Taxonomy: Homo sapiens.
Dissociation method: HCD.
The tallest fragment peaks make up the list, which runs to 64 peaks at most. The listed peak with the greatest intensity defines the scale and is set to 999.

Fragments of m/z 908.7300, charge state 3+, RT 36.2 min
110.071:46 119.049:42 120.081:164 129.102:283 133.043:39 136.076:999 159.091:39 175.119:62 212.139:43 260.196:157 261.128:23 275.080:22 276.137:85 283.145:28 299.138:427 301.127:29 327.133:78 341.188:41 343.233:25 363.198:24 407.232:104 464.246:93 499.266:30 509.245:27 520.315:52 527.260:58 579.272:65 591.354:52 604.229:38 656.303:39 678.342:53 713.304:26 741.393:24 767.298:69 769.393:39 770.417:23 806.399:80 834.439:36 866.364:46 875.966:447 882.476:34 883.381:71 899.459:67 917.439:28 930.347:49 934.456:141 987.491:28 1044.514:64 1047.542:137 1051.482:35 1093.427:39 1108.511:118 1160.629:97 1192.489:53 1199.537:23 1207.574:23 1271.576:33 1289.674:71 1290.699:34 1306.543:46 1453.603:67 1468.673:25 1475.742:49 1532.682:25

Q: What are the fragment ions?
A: 260.196 y2 +KL; 407.232 y3 +M[Oxidation]; 520.315 y4 +L; 591.354 y5 +A; 834.439 y7 +NE; 1051.482 y9 +GC[Carbamidomethyl]; 1108.511 y10 +G; 1271.576 y11 +Y; 1532.682 y14 +GGF; 1199.537 y21^2+; 327.133 b2 +YY; 1093.427 b8; 1192.489 b9 +V; 1306.543 b11 +GG; 1453.603 b12 +F; 343.233 y3-CH4SO; 987.491 y9-CH4SO; 1044.514 y10-CH4SO; 1207.574 y11-CH4SO; 299.138 a2; 261.128 int(LM[Oxidation]); 275.080 int(C[Carbamidomethyl]N); 276.137 int(M[Oxidation]K); 301.127 int(YH); 110.071 immonium H; 120.081 immonium F; 133.043 immonium C(cam); 136.076 immonium Y

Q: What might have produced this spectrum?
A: YYSSEYHYVGGFYGGC[Carbamidomethyl]NEALM[Oxidation]KL [99%]

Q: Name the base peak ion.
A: The ion immonium Y accounts for m/z 136.076: the immonium ion of tyrosine.

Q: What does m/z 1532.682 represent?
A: m/z 1532.682 is due to y14, that is, the last 14 residues (GGFYGGCNEALMKL), charge 1+.

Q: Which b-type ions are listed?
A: b2, b8, b9, b11 and b12.